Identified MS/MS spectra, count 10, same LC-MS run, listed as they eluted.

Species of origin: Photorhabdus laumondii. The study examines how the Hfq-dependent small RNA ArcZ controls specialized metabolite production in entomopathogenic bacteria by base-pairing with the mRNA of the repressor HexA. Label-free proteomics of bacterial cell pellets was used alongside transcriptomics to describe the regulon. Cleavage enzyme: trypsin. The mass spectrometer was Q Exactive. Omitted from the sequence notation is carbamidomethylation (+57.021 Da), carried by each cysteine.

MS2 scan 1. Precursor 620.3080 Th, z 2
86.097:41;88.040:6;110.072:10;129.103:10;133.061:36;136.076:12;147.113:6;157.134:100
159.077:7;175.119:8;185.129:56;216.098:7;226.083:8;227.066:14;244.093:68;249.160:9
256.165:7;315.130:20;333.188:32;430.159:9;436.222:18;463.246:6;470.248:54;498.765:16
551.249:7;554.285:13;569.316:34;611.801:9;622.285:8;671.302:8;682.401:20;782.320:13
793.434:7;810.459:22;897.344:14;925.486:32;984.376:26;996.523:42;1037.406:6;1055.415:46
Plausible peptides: {"N[Deamidated]QADQLVHGTR": "85%", "NQ[Deamidated]ADQLVHGTR": "15%"}
From protein: Chaperone protein DnaK (dnaK, Q7N8Y4) | Protein positions: 537-547 | Measured neutral mass: 1238.601 Da
Assigned peaks under the best match: [(175.119, "y1 +R"), (333.188, "y3 +GT"), (470.248, "y4 +H"), (569.316, "y5 +V"), (682.401, "y6 +L"), (810.459, "y7 +Q"), (925.486, "y8 +D"), (463.246, "y8(2+)"), (996.523, "y9 +A"), (498.765, "y9(2+)"), (244.093, "b2 +N[Deamidated]Q"), (315.130, "b3 +A"), (430.159, "b4 +D"), (671.302, "b6 +QL"), (793.434, "y7-NH3"), (554.285, "y10-NH3(2+)"), (226.083, "b2-H2O"), (227.066, "b2-NH3"), (88.040, "a1"), (216.098, "a2"), (611.801, "precursor-NH3(2+)"), (159.077, "int(GT)"), (86.097, "imm. L/I"), (110.072, "imm. H")]

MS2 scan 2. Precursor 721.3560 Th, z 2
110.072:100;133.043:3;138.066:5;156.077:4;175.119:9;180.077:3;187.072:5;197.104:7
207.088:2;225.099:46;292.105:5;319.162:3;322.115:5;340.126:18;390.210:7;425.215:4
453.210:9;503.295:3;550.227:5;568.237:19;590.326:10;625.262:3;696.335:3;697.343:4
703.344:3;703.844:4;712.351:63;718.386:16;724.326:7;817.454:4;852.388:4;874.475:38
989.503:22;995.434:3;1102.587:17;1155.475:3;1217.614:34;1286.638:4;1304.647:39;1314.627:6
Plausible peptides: {"HSDLN[Deamidated]GVQSLSQR": "99%"}
From protein: Arginine N-succinyltransferase (astA, Q7N2G8) | Protein positions: 9-21 | Measured neutral mass: 1440.697 Da
Assigned peaks: [(175.119, "y1 +R"), (390.210, "y3 +SQ"), (503.295, "y4 +L"), (590.326, "y5 +S"), (718.386, "y6 +Q"), (817.454, "y7 +V"), (874.475, "y8 +G"), (989.503, "y9 +N[Deamidated]"), (1102.587, "y10 +L"), (1217.614, "y11 +D"), (1304.647, "y12 +S"), (225.099, "b2 +HS"), (340.126, "b3 +D"), (453.210, "b4 +L"), (568.237, "b5 +N[Deamidated]"), (625.262, "b6 +G"), (724.326, "b7 +V"), (852.388, "b8 +Q"), (1286.638, "y12-H2O"), (207.088, "b2-H2O"), (322.115, "b3-H2O"), (550.227, "b5-H2O"), (197.104, "a2"), (425.215, "a4"), (696.335, "a7"), (712.351, "precursor-H2O(2+)"), (110.072, "imm. H")]

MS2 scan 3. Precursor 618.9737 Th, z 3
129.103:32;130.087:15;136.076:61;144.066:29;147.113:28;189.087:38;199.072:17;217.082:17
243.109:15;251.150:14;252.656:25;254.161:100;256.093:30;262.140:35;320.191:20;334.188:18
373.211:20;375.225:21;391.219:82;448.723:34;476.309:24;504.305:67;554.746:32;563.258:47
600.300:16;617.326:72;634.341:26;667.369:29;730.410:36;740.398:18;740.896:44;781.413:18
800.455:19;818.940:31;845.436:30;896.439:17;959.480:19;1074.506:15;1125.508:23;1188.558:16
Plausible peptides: {"RPHLYNN[Deamidated]NDINQLDK": "95%"}
From protein: 4-hydroxyphenylacetate 3-monooxygenase, oxygenase component (hpaB, A0A6L9JNE8) | Protein positions: 503-517 | Measured neutral mass: 1853.899 Da
Assigned peaks: [(147.113, "y1 +K"), (262.140, "y2 +D"), (375.225, "y3 +L"), (617.326, "y5 +NQ"), (730.410, "y6 +I"), (845.436, "y7 +D"), (959.480, "y8 +N"), (1074.506, "y9 +N[Deamidated]"), (1188.558, "y10 +N"), (254.161, "b2 +RP"), (391.219, "b3 +H"), (504.305, "b4 +L"), (252.656, "b4(2+)"), (667.369, "b5 +Y"), (334.188, "b5(2+)"), (781.413, "b6 +N"), (896.439, "b7 +N[Deamidated]"), (448.723, "b7(2+)"), (1125.508, "b9 +ND"), (563.258, "b9(2+)"), (129.103, "y1-H2O"), (130.087, "y1-NH3"), (600.300, "y5-NH3"), (373.211, "b3-H2O"), (554.746, "b9-NH3(2+)"), (476.309, "a4"), (243.109, "int(NQ)"), (251.150, "int(HL)"), (136.076, "imm. Y")]

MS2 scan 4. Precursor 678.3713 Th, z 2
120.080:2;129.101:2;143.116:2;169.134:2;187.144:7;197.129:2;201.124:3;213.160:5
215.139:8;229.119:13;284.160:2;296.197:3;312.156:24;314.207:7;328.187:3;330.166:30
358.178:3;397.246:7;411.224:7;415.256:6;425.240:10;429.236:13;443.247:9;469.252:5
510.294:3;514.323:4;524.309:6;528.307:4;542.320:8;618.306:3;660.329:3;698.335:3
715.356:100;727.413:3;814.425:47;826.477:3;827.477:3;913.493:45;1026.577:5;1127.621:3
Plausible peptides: {"LDTIVVPTNRPM": "99%"}
From protein: Protein translocase subunit SecA (secA, Q7N156) | Protein positions: 407-418 | Measured neutral mass: 1354.728 Da
Assigned peaks: [(618.306, "y5"), (715.356, "y6 +P"), (358.178, "y6(2+)"), (814.425, "y7 +V"), (913.493, "y8 +V"), (1026.577, "y9 +I"), (1127.621, "y10 +T"), (229.119, "b2 +LD"), (330.166, "b3 +T"), (443.247, "b4 +I"), (542.320, "b5 +V"), (698.335, "y6-NH3"), (312.156, "b3-H2O"), (425.240, "b4-H2O"), (524.309, "b5-H2O"), (201.124, "a2"), (415.256, "a4"), (514.323, "a5"), (169.134, "int(VP-CO)"), (187.144, "int(TI-CO)"), (197.129, "int(VP)"), (213.160, "int(IV)"), (215.139, "int(TI)"), (296.197, "int(VVP)"), (314.207, "int(TIV)"), (397.246, "int(VVPT)"), (429.236, "int(DTIV)"), (469.252, "int(PTNR)")]

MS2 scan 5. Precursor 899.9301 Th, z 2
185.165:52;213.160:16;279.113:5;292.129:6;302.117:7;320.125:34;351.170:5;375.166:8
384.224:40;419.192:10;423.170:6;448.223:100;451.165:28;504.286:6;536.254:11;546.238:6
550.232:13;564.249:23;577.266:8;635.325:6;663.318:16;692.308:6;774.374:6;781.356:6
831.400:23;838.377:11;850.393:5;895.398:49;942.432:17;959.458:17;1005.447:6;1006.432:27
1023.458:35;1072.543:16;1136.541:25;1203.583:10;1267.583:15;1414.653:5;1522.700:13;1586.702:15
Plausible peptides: {"VIN[Deamidated]GFMIQGGGFEPGM[Oxidation]K": "90%"}
From protein: Peptidyl-prolyl cis-trans isomerase (ppiB, A0A6L9JPU9) | Protein positions: 44-60 | Measured neutral mass: 1797.846 Da
Assigned peaks: [(351.170, "y3 +GM[Oxidation]K"), (448.223, "y4 +P"), (577.266, "y5 +E"), (781.356, "y7 +GF"), (838.377, "y8 +G"), (895.398, "y9 +G"), (1023.458, "y10 +Q"), (1136.541, "y11 +I"), (1267.583, "y12 +M"), (1414.653, "y13 +F"), (1586.702, "y15 +N[Deamidated]G"), (850.393, "y16(2+) +I"), (213.160, "b2 +VI"), (663.318, "b6"), (384.224, "y4-CH4SO"), (774.374, "y8-CH4SO"), (831.400, "y9-CH4SO"), (959.458, "y10-CH4SO"), (1005.447, "y10-H2O"), (1006.432, "y10-NH3"), (1072.543, "y11-CH4SO"), (1203.583, "y12-CH4SO"), (1522.700, "y15-CH4SO"), (185.165, "a2"), (635.325, "a6"), (279.113, "int(FM)"), (302.117, "int(PGM[Oxidation])"), (320.125, "int(N[Deamidated]GF)"), (451.165, "int(N[Deamidated]GFM)")]

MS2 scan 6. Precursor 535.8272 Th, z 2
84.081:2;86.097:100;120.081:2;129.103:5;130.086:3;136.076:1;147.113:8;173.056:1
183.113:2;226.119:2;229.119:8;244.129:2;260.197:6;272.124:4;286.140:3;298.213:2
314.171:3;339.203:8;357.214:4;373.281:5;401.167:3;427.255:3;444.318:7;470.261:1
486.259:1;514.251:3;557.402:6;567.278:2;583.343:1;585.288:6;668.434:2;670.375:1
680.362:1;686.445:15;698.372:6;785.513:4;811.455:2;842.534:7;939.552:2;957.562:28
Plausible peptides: {"LN[Deamidated]GVEIALLK": "99%"}
From protein: 5'-methylthioadenosine/S-adenosylhomocysteine nucleosidase (mtnN, Q7N841) | Protein positions: 38-47 | Measured neutral mass: 1069.640 Da
Assigned peaks: [(147.113, "y1 +K"), (260.197, "y2 +L"), (373.281, "y3 +L"), (444.318, "y4 +A"), (557.402, "y5 +I"), (686.445, "y6 +E"), (785.513, "y7 +V"), (842.534, "y8 +G"), (957.562, "y9 +N[Deamidated]"), (229.119, "b2 +LN[Deamidated]"), (286.140, "b3 +G"), (514.251, "b5 +VE"), (698.372, "b7 +IA"), (811.455, "b8 +L"), (129.103, "y1-H2O"), (130.086, "y1-NH3"), (668.434, "y6-H2O"), (939.552, "y9-H2O"), (680.362, "b7-H2O"), (486.259, "a5"), (670.375, "a7"), (173.056, "int(N[Deamidated]G)"), (272.124, "int(N[Deamidated]GV)"), (298.213, "int(IAL)"), (314.171, "int(EIA)"), (401.167, "int(N[Deamidated]GVE)"), (427.255, "int(EIAL)"), (84.081, "imm. K-NH3"), (86.097, "imm. L/I")]

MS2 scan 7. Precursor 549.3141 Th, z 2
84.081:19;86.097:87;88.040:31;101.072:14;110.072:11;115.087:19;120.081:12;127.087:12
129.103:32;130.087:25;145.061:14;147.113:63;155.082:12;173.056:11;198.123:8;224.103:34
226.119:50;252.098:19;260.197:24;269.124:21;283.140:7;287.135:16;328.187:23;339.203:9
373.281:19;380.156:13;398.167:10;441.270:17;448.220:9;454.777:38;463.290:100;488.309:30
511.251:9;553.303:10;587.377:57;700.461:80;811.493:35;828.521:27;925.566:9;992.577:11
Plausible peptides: {"N[Deamidated]GPQLVDLIK": "99%"}
From protein: Glutamate--tRNA ligase (gltX, Q7N6Y2) | Protein positions: 337-346 | Measured neutral mass: 1096.614 Da
Assigned peaks: [(147.113, "y1 +K"), (260.197, "y2 +I"), (373.281, "y3 +L"), (488.309, "y4 +D"), (587.377, "y5 +V"), (700.461, "y6 +L"), (828.521, "y7 +Q"), (925.566, "y8 +P"), (463.290, "y8(2+)"), (173.056, "b2 +N[Deamidated]G"), (398.167, "b4 +PQ"), (511.251, "b5 +L"), (129.103, "y1-H2O"), (130.087, "y1-NH3"), (811.493, "y7-NH3"), (454.777, "y8-NH3(2+)"), (252.098, "b3-H2O"), (380.156, "b4-H2O"), (88.040, "a1"), (145.061, "a2"), (127.087, "int(GP-CO)"), (155.082, "int(GP)"), (198.123, "int(PQ-CO)"), (226.119, "int(PQ)"), (283.140, "int(GPQ)"), (328.187, "int(LVD)"), (339.203, "int(PQL)"), (441.270, "int(LVDL)"), (553.303, "int(PQLVD)"), (84.081, "imm. K-NH3"), (86.097, "imm. L/I"), (101.072, "imm. Q")]

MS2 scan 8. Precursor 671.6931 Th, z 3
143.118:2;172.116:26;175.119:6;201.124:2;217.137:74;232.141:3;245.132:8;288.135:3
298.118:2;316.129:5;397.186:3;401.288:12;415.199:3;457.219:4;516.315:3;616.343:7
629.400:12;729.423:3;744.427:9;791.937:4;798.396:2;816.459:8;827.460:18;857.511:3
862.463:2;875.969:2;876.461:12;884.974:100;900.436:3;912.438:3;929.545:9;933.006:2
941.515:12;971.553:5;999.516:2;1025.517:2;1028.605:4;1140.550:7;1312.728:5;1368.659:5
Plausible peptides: {"MIN[Deamidated]ANRPIMNLDLDLLR": "99%"}
From protein: Transcriptional regulator LrhA (lrhA, A0A6L9JNX2) | Protein positions: 1-17 | Measured neutral mass: 2012.057 Da
Assigned peaks: [(175.119, "y1 +R"), (401.288, "y3 +LL"), (516.315, "y4 +D"), (629.400, "y5 +L"), (744.427, "y6 +D"), (857.511, "y7 +L"), (971.553, "y8 +N"), (1312.728, "y11 +PIM"), (791.937, "y13(2+) +NR"), (827.460, "y14(2+) +A"), (884.974, "y15(2+) +N[Deamidated]"), (941.515, "y16(2+) +I"), (245.132, "b2 +MI"), (798.396, "b7"), (875.969, "y15-H2O(2+)"), (876.461, "y15-NH3(2+)"), (933.006, "y16-NH3(2+)"), (217.137, "a2"), (457.219, "int(N[Deamidated]ANR)")]

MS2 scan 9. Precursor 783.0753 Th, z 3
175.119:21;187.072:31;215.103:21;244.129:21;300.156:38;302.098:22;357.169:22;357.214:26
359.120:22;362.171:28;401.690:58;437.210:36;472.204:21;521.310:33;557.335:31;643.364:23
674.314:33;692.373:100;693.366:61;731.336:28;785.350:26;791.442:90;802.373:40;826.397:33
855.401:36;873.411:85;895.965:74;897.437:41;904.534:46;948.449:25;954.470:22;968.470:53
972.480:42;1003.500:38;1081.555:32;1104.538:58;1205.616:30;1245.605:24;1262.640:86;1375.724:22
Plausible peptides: {"QAPDFTAAAVLGN[Deamidated]GEIVGNFNLK": "90%"}
From protein: Thioredoxin peroxidase (GPY51_09470, A0A6L9JIT7) | Protein positions: 7-29 | Measured neutral mass: 2346.204 Da
Assigned peaks: [(521.310, "y4"), (692.373, "y6 +GN"), (791.442, "y7 +V"), (904.534, "y8 +I"), (1205.616, "y11 +N[Deamidated]GE"), (1262.640, "y12 +G"), (1375.724, "y13 +L"), (731.336, "b7"), (802.373, "b8 +A"), (873.411, "b9 +A"), (972.480, "b10 +V"), (357.214, "y3-NH3"), (1245.605, "y12-NH3"), (785.350, "b8-NH3"), (855.401, "b9-H2O"), (954.470, "b10-H2O"), (187.072, "int(GE)"), (244.129, "int(TAA)"), (300.156, "int(GEI)"), (302.098, "int(N[Deamidated]GE)"), (359.120, "int(GN[Deamidated]GE)"), (693.366, "y6 M+1")]

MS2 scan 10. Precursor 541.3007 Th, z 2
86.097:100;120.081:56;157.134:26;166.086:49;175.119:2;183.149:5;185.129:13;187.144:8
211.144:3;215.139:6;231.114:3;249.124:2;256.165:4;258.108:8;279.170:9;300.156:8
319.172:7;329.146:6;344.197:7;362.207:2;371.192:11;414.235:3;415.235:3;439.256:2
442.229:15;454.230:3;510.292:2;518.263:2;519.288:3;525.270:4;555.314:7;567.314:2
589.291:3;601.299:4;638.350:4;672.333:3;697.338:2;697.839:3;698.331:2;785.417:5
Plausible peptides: {"ALDAALFTIF": "99%"}
From protein: 5-carboxymethyl-2-hydroxymuconate semialdehyde dehydrogenase (hpaE, A0A6L9JJ76) | Protein positions: 262-271 | Measured neutral mass: 1080.587 Da
Assigned peaks: [(166.086, "y1 +F"), (279.170, "y2 +I"), (185.129, "b2 +AL"), (300.156, "b3 +D"), (371.192, "b4 +A"), (442.229, "b5 +A"), (555.314, "b6 +L"), (362.207, "y3-H2O"), (785.417, "b8-H2O"), (157.134, "a2"), (414.235, "a5"), (187.144, "int(TI-CO)"), (215.139, "int(TI)"), (231.114, "int(FT-H2O)"), (249.124, "int(FT)"), (256.165, "int(AAL)"), (258.108, "int(DAA)"), (86.097, "imm. L/I"), (120.081, "imm. F")]